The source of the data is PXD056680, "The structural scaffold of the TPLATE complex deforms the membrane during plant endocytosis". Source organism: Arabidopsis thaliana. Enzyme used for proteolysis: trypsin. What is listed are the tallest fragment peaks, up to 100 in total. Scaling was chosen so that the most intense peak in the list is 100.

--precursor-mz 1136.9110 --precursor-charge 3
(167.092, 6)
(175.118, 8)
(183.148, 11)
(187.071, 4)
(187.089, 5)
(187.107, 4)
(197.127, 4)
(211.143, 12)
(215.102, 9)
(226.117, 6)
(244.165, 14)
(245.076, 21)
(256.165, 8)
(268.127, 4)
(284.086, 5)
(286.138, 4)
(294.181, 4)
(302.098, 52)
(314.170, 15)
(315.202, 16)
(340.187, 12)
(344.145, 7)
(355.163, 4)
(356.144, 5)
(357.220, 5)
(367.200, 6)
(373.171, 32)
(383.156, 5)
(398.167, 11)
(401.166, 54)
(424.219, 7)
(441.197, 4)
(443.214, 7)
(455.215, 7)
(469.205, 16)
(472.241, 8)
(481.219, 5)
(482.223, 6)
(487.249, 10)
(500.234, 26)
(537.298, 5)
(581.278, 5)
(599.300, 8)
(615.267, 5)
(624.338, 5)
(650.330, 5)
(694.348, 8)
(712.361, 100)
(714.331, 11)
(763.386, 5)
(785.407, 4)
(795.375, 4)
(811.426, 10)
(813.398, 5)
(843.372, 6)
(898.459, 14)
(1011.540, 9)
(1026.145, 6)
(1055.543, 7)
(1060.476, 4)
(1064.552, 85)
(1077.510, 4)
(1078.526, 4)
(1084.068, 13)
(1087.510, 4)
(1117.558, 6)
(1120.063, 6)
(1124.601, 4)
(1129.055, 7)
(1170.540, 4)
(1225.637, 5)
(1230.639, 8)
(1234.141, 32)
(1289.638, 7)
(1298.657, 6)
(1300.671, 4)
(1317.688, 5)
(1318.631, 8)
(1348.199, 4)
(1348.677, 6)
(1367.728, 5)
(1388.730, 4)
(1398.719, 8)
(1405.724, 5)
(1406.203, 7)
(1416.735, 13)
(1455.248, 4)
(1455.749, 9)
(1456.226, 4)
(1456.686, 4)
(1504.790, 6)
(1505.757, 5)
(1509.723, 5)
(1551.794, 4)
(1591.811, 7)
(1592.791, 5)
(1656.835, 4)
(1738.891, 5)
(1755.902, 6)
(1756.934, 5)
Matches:
1. DEGVVVDVEPIEPPTQISHNEILSVPQGDAPK: almost certain, 99%
PTMs: none; Elemental formula: C149H238N38O53; Calculated monoisotopic mass: 3407.7096 Da; Share of listed intensity explained: 74%; Cleavages seen: 19 of 31; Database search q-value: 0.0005; Precursor neutral mass: 3407.711 Da
Explained peaks: 183.148 internal PI-CO, 187.071 internal EG, 187.107 internal SV, 197.127 internal VP, 211.143 internal PI, 215.102 internal VD, 226.117 internal PQ, 244.165 y2, 245.076 b2, 256.165 internal GVV, 268.127 internal EGV-H2O, 284.086 b3-H2O, 286.138 internal EGV, 302.098 b3, 314.170 internal VVD, 315.202 y3, 340.187 internal EPI, 344.145 internal DVE, 373.171 a4, 383.156 b4-H2O, 398.167 internal PQGD, 401.166 b4, 424.219 internal PPTQ, 441.197 internal DVEP, 443.214 internal VDVE, 469.205 internal PQGDA, 472.241 a5, 482.223 b5-H2O, 487.249 y5, 500.234 b5, 599.300 b6, 624.338 internal PPTQIS, 694.348 y7-H2O, 712.361 y7, 714.331 b7, 785.407 a8, 811.426 y8, 813.398 b8, 898.459 y9, 1011.540 y10, 1055.543 y20-H2O++, 1064.552 y20++, 1078.526 b20++, 1120.063 y21-H2O++, 1225.637 y23-NH3++, 1234.141 y23++, 1298.657 y24++, 1348.199 y25++, 1367.728 y13, 1405.724 y26++, 1455.248 y27++, 1455.749 y27++ 13C, 1591.811 y15